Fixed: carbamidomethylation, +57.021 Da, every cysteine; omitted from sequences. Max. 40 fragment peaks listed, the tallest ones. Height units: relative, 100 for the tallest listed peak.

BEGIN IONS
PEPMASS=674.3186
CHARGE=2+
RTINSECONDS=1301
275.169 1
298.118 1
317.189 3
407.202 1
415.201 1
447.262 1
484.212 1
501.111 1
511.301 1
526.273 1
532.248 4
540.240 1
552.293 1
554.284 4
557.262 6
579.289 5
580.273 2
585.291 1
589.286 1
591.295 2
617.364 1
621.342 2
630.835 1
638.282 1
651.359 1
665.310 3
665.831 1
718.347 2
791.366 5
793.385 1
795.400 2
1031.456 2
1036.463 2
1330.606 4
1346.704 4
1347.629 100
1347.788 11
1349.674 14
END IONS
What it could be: {"LGDRDPDFDAAR": "probable"}
Modifications: none; Theoretical neutral mass: 1346.6215 Da; Error: +0.9 ppm; Matched intensity: 64%; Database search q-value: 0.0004; Organism: Caulobacter vibrioides; Order not fixed by the main ion series: L1-D5, P6-D7, F8-D9, A10-R12
Annotation: y3+ (317.189) | y4-NH3+ (415.201) | b5-NH3+ (540.240) | b5+ (557.262) | y5+ (579.289) | precursor-H2O++ (665.310) | y7+ (791.366) | b9+ (1031.456) | precursor+ (1347.629)

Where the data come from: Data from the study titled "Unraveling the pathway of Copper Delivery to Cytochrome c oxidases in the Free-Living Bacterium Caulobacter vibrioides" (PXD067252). The sample originates from Caulobacter vibrioides NA1000. Proteins were proteolysed with trypsin. Data were collected on timsTOF Pro.